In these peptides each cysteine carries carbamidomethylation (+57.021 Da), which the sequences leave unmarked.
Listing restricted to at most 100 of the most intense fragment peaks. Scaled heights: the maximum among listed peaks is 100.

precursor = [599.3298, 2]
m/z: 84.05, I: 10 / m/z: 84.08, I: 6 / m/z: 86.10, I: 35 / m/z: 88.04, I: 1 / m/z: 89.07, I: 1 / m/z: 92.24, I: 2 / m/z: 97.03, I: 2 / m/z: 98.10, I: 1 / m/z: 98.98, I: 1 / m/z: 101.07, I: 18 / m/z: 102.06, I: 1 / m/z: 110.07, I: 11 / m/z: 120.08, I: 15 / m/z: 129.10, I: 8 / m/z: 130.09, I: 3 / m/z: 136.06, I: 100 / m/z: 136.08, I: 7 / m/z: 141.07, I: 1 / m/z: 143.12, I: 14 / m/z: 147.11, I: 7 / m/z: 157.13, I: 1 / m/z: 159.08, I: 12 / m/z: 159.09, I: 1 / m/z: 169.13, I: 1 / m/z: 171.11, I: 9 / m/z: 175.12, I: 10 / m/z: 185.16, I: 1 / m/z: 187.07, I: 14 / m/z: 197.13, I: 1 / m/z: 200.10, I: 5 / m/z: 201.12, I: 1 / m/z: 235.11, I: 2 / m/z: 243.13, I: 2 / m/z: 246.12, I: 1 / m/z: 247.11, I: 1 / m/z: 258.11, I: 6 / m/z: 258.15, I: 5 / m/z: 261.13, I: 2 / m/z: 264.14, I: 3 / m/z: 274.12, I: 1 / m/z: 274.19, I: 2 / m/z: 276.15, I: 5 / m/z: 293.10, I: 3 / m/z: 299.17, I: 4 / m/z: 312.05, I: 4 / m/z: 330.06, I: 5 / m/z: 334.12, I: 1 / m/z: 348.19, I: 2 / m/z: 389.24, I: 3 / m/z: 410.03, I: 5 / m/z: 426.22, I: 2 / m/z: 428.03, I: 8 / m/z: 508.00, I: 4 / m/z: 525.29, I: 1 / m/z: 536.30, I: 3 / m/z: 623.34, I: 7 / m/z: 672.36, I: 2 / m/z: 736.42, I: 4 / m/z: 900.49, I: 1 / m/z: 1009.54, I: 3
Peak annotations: 147.11 -> y1; 276.15 -> y2; 389.24 -> y3; 536.30 -> y4; 623.34 -> y5; 736.42 -> y6; 171.11 -> b2; 299.17 -> b3; 129.10 -> y1-H2O; 130.09 -> y1-NH3; 258.15 -> y2-H2O; 1009.54 -> y8-H2O; 143.12 -> a2; 348.19 -> int(LSF); 84.05 -> Imm-E-H2O; 84.08 -> Imm-K-NH3; 86.10 -> Imm-L/I; 101.07 -> Imm-Q; 102.06 -> Imm-E; 120.08 -> Imm-F; 136.08 -> Imm-Y
Top hit: VAQYLSFLEK
Est. probability: 0.99
Mods: none
Monoisotopic mass: 1196.6441 Da
Mass error: +0.8 ppm
Matched intensity: 43%
Bonds covered: 8 of 9
Measured neutral mass: 1196.645 Da

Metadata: The protein sample was treated with trypsin for digestion.